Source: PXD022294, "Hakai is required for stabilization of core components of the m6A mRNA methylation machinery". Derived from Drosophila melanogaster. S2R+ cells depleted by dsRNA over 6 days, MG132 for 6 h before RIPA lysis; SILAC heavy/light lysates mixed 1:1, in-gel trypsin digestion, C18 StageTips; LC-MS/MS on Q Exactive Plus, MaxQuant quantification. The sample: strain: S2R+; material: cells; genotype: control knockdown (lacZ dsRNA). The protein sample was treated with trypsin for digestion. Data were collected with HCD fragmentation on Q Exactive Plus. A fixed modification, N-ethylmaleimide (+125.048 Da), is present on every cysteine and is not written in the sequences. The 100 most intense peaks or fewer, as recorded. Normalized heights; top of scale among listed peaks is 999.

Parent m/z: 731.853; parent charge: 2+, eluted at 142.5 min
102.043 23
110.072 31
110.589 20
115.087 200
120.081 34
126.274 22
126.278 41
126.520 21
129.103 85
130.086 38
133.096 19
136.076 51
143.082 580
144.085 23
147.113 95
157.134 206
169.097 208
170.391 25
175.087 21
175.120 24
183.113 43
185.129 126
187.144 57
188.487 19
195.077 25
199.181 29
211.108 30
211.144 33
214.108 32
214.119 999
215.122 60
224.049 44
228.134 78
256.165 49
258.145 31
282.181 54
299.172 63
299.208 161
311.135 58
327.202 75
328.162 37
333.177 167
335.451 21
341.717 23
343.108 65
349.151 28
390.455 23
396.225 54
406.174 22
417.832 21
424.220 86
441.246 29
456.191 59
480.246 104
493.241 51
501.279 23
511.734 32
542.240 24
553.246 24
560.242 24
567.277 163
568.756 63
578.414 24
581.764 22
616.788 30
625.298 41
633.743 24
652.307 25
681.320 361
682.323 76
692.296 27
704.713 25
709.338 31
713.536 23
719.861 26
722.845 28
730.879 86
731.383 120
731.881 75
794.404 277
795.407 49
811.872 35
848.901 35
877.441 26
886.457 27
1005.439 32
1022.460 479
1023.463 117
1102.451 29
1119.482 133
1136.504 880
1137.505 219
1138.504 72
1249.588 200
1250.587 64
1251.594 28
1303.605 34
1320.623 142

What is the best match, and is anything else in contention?
* AAALNCINSFGEK - 99%

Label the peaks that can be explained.
147.113 is y1+; 333.177 is y3+; 480.246 is y4+; 567.277 is y5+; 681.320 is y6+; 794.404 is y7+; 1022.460 is y8+; 511.734 is y8++; 1136.504 is y9+; 568.756 is y9++; 1249.588 is y10+; 625.298 is y10++; 1320.623 is y11+; 143.082 is b2+; 214.119 is b3+; 327.202 is b4+; 441.246 is b5+; 129.103 is y1-H2O+; 130.086 is y1-NH3+; 258.145 is y2-H2O+; 1005.439 is y8-NH3+; 1119.482 is y9-NH3+; 560.242 is y9-NH3++; 616.788 is y10-NH3++; 1303.605 is y11-NH3+; 652.307 is y11-NH3++; 424.220 is b5-NH3+; 115.087 is a2+; 299.208 is a4+; 722.845 is precursor-H2O++; 157.134 is internal AL-CO; 185.129 is internal AL; 228.134 is internal LN; 256.165 is internal AAL; 299.172 is internal ALN; 343.108 is internal NC; 349.151 is internal NSF; 406.174 is internal NSFG; 456.191 is internal LNC; 120.081 is immonium F; 144.085 is b2+ 13C; 215.122 is b3+ 13C; 682.323 is y6+ 13C; 795.407 is y7+ 13C; 1023.463 is y8+ 13C; 1137.505 is y9+ 13C; 1138.504 is y9+ 13C2; 1250.587 is y10+ 13C; 1251.594 is y10+ 13C2

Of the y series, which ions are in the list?
y1, y3, y4, y5, y6, y7, y8, y9, y10 and y11.

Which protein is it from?
Protein mini spindles (msps, Q9VEZ3), residues 959 to 971; the same sequence is also encoded elsewhere (other genes: 1).

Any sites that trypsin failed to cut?
There are none.